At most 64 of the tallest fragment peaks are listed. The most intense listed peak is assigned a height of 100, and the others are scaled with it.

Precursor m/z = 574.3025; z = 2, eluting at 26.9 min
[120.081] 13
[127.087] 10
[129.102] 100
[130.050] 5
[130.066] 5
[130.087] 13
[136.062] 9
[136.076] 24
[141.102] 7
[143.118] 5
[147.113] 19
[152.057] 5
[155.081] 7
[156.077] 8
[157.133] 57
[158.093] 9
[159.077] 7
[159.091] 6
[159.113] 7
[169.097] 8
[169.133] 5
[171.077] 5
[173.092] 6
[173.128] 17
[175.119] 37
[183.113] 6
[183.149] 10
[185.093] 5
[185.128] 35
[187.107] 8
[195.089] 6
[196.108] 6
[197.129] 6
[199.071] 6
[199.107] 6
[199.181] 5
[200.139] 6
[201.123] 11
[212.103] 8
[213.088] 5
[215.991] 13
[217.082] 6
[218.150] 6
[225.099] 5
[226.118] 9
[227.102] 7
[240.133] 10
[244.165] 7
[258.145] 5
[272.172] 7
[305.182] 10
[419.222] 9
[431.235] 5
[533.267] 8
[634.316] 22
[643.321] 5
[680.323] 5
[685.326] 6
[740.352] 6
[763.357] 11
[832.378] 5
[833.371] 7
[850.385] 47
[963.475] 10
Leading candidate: ALISETNNSAK
Confidence: near certain, 99%
Runners-up: none in contention
Mods: none
Molecular formula: C47H82N14O19
Mass error: +2.1 ppm
Explained intensity: 50%
Cleavages seen: 9 of 10
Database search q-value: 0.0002
Neutral mass: 1146.590 Da
Residues the ladder does not order: A1-L2
What each peak is: 129.102 = y1-H2O, 130.087 = y1-NH3, 147.113 = y1, 157.133 = a2, 185.128 = b2, 200.139 = y2-H2O, 201.123 = y2-NH3, 218.150 = y2, 305.182 = y3, 419.222 = y4, 533.267 = y5, 634.316 = y6, 763.357 = y7, 832.378 = y8-H2O, 833.371 = y8-NH3, 850.385 = y8, 963.475 = y9

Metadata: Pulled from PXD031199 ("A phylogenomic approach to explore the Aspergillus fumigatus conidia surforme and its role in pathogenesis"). Trypsin shaving of the conidial surface of four Aspergillus species (A. fumigatus, A. fischeri, A. oerlinghausenensis, A. lentulus) in resting and swollen (4 h germinated) conidia. The aim is to find surface proteins unique to A. fumigatus. Three biological replicates per species. Recorded for this sample: material: conidial surface peptides (trypsin shaving); medium: potato dextrose agar. The proteins had been digested by trypsin. Note that the instrument was Q Exactive HF.